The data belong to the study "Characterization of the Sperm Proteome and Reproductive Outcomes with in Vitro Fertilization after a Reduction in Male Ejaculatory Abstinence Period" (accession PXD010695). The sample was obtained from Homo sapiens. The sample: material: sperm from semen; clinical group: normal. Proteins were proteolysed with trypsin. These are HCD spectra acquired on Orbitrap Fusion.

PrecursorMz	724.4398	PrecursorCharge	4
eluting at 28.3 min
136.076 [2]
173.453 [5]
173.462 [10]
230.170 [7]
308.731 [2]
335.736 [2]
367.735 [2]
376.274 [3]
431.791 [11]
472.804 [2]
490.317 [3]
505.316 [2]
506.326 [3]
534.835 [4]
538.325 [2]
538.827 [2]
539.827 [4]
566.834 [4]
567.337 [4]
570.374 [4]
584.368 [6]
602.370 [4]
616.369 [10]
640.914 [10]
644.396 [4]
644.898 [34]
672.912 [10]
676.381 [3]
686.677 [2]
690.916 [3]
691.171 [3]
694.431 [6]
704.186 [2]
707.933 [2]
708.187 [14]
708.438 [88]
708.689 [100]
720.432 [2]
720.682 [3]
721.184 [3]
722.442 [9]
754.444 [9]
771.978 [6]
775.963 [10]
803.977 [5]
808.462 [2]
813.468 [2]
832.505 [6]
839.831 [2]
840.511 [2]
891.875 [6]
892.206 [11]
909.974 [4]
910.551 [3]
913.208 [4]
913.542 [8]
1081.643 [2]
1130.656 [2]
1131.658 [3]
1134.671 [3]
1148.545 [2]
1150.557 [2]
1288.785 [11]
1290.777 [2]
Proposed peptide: (+229.16)-M(+15.99)K(+229.16)PLMGVIYVPLTDK(+229.16)EK(+229.16) (0.98)
Modifications: a TMT 6/10/11-plex tag on the N-terminus, oxidation on M1, a TMT 6/10/11-plex tag on K2, a TMT 6/10/11-plex tag on K15 and a TMT 6/10/11-plex tag on K17 | Calculated mass: 2893.7196 Da | Precursor mass error: +3.6 ppm | Share of listed intensity explained: 68% | Bonds covered: 12 of 16 | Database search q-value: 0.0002 | Protein: Protein-L-isoaspartate(D-aspartate) O-methyltransferase (PCMT1, P22061) | Taxon: Homo sapiens | Stretches of unproven order: M1-K2, P3-L4, P11-L12, T13-D14
Marked peaks:
parent-CH4SO⁴⁺ isotope: 708.689
parent-CH4SO⁴⁺: 708.438
y7²⁺: 644.898
y7: 1288.785
y3²⁺: 431.791
y9²⁺: 775.963
b8²⁺: 672.912
b7²⁺: 616.369
b9²⁺: 754.444
cleaved tag: 230.170
y8²⁺: 694.431
y10²⁺: 832.505
b10²⁺: 803.977
b6²⁺ isotope: 567.337
b6²⁺: 566.834
y5²⁺: 539.827
y1: 376.274
y12²⁺: 910.551
b2²⁺: 367.735
b5²⁺ isotope: 538.827
b5²⁺: 538.325
imm. Y: 136.076
y2: 505.316
b4²⁺: 472.804